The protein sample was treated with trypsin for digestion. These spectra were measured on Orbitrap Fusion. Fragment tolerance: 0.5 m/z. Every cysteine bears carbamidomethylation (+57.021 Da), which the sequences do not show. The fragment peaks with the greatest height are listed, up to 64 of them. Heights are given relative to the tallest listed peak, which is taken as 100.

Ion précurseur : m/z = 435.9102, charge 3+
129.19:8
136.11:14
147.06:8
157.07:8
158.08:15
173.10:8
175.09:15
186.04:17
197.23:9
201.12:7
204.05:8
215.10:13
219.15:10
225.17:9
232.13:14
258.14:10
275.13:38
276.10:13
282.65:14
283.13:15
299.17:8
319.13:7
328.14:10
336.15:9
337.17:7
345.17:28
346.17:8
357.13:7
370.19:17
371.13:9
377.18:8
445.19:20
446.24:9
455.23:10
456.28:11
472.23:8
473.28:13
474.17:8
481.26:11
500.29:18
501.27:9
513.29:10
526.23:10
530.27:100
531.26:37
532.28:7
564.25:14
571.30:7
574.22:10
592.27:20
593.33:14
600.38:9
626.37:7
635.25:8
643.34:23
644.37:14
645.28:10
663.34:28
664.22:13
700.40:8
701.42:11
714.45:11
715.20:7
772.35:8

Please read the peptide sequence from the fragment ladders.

Precursor m/z 435.9102 at 3+ works out to 1304.709 Da neutral mass.

Series: y; read from: C-terminus; start: water plus a proton (19.018):
y1 175.09: +156.07 = R
y2 232.13: +57.04 = G
y3 345.17: +113.04 = L/I
y4 473.28: +128.11 = K/Q
y5 530.27: +56.99 = G
y6 643.34: +113.07 = L/I
y7 714.45: +71.11 = A
Last y -> MH+ (whole peptide): 591.27 = a gap of unknown composition

Reading from the N-terminal end, the b series starts at a proton (1.007):
b2 275.13: +274.12 = possibly C(+57.02) + N, or H + H (order not shown)
b4 445.19: +170.06 = possibly A + V, or G + L/I (order not shown)
b5 592.27: +147.08 = F
b6 663.34: +71.07 = A

Reading, N- to C-terminus: [274.12][170.06]FALG(K/Q)LGR (unresolved stretches are given as masses). Each L may be isoleucine.

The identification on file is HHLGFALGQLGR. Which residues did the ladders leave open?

274.12 = HH (calculated 274.118)
170.06 = LG (calculated 170.106)
The peptide's calculated mass is 1304.710 Da.

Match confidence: 99%
Interpreted peaks: 157.07 -> y1-H2O, 158.08 -> y1-NH3, 173.10 -> y3 2+, 175.09 -> y1, 215.10 -> y2-NH3, 232.13 -> y2, 275.13 -> b2, 328.14 -> y3-NH3, 345.17 -> y3, 370.19 -> b3-H2O, 445.19 -> b4, 455.23 -> y4-H2O, 473.28 -> y4, 481.26 -> b9 2+, 513.29 -> y5-NH3, 530.27 -> y5, 531.26 -> y5 isotope, 564.25 -> a5, 574.22 -> b5-H2O, 592.27 -> b5, 626.37 -> y6-NH3, 643.34 -> y6, 663.34 -> b6, 664.22 -> b6 isotope, 714.45 -> y7